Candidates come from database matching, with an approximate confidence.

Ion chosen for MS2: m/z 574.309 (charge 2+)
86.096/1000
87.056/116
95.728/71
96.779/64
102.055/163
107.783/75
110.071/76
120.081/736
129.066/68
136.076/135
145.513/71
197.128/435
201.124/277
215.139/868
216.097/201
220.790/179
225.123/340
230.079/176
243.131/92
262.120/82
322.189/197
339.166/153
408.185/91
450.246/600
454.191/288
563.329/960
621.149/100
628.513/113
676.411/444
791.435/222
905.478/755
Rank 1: ELNDLIQRF 0.99
Modified residues: none
Formula: C51H82N14O16
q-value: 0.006
Protein's organism: Homo sapiens
Precursor neutral mass: 1146.603 Da
Stretches of unproven order: E1-L2, R8-F9
Explained peaks: y2 = 322.19 | y3 = 450.25 | y4 = 563.33 | y5 = 676.41 | y6 = 791.44 | y7 = 905.48 | b2 = 243.13 | b2-H2O = 225.12 | b3-H2O = 339.17 | b4-H2O = 454.19 | a1 = 102.06 | a2 = 215.14 | imm. L/I = 86.10 | imm. N = 87.06 | imm. F = 120.08

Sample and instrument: Taxon: Homo sapiens. Prep note: protease digestion skipped. Instrument of acquisition: orbitrap.